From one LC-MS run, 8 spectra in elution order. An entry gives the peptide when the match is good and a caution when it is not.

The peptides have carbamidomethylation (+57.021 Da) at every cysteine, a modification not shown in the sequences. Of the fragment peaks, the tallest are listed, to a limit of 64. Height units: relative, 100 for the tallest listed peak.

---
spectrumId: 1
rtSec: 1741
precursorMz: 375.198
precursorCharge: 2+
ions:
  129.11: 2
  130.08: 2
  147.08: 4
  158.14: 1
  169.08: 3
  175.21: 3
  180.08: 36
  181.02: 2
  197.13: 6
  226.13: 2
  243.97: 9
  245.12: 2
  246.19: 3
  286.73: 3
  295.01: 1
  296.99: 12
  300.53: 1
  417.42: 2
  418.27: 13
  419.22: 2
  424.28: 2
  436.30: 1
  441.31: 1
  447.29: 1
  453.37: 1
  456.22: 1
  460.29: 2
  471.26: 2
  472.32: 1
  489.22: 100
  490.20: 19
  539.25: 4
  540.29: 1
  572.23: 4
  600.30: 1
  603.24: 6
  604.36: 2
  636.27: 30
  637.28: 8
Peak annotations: y1 = 147.08, y4 = 418.27, y5 = 489.22, y6 = 636.27, b6 = 603.24, y1-NH3 = 130.08, y2-H2O or b2-NH3 = 243.97, y4 M+1 = 419.22, y5 M+1 = 490.20, b6 M+1 = 604.36, y6 M+1 = 637.28
Possible peptides: {"IM(ox)AGVDK": "80%"}

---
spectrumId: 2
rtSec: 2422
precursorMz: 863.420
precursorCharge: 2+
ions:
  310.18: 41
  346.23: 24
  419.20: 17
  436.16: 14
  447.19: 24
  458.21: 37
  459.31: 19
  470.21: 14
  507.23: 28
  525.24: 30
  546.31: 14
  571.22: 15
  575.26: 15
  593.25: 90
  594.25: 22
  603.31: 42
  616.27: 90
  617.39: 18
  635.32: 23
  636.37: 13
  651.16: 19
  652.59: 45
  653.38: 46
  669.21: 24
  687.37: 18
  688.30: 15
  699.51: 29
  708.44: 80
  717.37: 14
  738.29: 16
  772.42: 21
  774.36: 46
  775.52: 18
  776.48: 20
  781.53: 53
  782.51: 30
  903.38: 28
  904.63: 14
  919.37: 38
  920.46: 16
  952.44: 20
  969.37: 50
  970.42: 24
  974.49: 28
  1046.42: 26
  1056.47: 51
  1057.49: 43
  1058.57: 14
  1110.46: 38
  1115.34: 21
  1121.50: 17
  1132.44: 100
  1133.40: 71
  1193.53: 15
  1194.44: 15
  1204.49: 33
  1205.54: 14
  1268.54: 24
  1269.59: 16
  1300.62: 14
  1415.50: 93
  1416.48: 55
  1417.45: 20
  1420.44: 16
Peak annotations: none made
Possible peptides: no confident match

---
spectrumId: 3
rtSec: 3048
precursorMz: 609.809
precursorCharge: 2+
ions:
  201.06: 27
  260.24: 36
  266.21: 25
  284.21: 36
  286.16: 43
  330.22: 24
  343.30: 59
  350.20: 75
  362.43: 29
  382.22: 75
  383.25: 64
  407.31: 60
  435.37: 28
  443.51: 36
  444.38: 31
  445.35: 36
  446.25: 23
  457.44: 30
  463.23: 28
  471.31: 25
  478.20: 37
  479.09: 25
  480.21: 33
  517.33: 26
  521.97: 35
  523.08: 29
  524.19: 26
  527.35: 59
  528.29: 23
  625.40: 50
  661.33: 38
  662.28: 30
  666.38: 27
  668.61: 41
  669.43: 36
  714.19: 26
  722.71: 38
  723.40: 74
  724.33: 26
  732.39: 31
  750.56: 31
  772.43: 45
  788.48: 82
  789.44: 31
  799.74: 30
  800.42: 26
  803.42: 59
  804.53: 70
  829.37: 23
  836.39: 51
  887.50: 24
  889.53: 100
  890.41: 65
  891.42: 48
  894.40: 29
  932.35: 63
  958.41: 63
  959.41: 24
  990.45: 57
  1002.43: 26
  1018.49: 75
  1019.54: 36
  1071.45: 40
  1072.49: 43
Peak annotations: y2 = 284.21, y5 = 625.40, y6 = 788.48, y7 = 889.53, y7²⁺ = 445.35, y8 = 1018.49, b2 = 201.06, b3 = 330.22, b6 = 723.40, b7 = 836.39, b9 = 1072.49, y2-H2O = 266.21, b6 M+1 = 724.33, y6 M+1 = 789.44, y7 M+1 = 890.41, y8 M+1 = 1019.54
Possible peptides: {"AEETYELVHK": "90%"}

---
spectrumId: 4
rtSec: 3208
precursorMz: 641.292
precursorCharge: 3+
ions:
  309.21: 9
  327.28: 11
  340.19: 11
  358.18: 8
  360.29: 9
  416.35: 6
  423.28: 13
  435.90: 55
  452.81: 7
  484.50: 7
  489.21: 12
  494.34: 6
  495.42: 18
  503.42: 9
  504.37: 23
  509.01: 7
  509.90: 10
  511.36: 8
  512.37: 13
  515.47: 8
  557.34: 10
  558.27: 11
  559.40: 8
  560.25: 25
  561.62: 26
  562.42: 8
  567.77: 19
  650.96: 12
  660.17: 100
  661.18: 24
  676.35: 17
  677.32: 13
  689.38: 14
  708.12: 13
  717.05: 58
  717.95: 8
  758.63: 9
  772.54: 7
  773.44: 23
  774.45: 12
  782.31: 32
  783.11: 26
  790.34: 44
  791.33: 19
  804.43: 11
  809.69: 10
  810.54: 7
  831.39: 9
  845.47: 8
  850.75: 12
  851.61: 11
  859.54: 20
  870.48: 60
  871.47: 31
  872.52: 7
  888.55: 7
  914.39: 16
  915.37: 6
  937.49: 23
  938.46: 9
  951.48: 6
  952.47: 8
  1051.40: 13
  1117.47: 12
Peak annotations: none made
Possible peptides: none found

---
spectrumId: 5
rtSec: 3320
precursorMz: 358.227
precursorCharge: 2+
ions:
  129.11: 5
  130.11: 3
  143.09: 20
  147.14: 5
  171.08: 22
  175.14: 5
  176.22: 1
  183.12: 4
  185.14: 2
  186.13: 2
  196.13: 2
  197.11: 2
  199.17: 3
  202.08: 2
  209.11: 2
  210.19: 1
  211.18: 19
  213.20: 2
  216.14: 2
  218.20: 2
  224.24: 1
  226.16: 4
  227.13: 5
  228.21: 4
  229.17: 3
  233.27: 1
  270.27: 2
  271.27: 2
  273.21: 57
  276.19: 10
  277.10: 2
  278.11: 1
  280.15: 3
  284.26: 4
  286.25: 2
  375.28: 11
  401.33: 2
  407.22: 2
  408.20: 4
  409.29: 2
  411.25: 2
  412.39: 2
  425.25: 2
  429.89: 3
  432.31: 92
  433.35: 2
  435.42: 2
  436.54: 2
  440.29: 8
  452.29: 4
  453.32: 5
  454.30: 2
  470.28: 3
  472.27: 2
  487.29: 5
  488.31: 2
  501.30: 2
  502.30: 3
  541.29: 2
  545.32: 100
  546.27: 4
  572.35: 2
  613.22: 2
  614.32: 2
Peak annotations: y1 = 175.14, y2 = 276.19, y3 = 375.28, y4 = 432.31, y5 = 545.32, y5²⁺ = 273.21, b2 = 171.08, b3 = 284.26, b5 = 440.29, b6 = 541.29, a2 = 143.09, y4 M+1 = 433.35, y5 M+1 = 546.27
Possible peptides: {"GIIGVTR": "85%"}

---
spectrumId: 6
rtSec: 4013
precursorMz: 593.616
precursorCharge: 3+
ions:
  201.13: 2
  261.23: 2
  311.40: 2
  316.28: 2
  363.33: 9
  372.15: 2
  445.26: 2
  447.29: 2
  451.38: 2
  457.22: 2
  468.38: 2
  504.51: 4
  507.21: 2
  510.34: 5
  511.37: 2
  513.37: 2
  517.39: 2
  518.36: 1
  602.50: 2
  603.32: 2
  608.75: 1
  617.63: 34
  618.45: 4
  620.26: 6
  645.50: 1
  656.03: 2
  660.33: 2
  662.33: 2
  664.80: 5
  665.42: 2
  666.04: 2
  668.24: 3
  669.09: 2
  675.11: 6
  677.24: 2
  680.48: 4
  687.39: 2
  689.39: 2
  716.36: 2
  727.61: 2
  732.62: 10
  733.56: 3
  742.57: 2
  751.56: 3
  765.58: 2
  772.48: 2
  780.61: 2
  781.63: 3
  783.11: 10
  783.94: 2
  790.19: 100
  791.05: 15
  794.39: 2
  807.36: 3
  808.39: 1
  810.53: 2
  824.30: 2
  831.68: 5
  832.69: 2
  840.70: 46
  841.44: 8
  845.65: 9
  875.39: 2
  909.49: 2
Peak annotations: y5 = 602.50, y7²⁺ = 447.29, y8²⁺ = 504.51, y10²⁺ = 617.63, y11²⁺ = 675.11, y12²⁺ = 732.62, y13²⁺ = 790.19, y14²⁺ = 840.70
Possible peptides: {"VTDDDPENKYEVLNK": "90%"}

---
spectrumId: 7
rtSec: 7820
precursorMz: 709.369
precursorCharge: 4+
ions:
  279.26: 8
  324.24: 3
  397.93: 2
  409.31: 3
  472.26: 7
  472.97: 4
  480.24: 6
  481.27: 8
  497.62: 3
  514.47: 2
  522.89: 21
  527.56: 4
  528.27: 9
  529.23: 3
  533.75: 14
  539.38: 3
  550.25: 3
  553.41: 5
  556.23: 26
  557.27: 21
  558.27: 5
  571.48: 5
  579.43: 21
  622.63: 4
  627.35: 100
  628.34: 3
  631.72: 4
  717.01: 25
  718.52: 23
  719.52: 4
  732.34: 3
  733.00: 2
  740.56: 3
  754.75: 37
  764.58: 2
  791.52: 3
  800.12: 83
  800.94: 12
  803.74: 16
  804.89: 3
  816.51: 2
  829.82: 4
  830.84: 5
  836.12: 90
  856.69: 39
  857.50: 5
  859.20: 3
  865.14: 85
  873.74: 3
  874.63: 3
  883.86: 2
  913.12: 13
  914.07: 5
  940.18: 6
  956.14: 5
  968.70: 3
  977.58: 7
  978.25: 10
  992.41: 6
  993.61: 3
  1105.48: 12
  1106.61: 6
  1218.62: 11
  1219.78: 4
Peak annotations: none made
Possible peptides: unknown

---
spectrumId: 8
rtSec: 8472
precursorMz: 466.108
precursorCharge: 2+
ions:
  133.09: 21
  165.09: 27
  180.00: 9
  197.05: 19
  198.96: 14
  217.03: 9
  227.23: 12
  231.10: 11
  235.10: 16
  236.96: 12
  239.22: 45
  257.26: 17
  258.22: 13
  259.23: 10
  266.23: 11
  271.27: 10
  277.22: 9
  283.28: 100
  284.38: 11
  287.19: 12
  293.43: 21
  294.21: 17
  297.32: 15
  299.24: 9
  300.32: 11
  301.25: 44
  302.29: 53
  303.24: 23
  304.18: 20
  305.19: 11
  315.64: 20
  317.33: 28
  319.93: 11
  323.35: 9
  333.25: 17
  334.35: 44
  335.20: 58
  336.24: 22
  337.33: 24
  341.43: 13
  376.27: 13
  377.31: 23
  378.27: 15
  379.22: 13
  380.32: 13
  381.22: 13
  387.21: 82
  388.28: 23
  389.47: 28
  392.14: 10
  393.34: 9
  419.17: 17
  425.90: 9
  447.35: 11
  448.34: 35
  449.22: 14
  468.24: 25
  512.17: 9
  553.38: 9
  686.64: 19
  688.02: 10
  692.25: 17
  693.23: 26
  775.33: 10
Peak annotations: none made
Possible peptides: unidentified

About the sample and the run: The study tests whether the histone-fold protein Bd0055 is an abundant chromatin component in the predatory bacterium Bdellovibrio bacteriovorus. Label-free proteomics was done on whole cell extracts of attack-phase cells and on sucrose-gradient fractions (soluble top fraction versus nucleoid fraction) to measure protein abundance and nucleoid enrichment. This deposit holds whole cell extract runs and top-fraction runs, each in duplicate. Sample details: organism: Bdellovibrio bacteriovorus; material: cells; extract: sucrose gradient top fraction (soluble cytosolic proteins); method: LTQ Orbitrap Velos, CID, 120 min stepped gradient. Protease for the digest: trypsin. Fragmentation type: CID. Fragment m/z values are accurate only to about 0.5.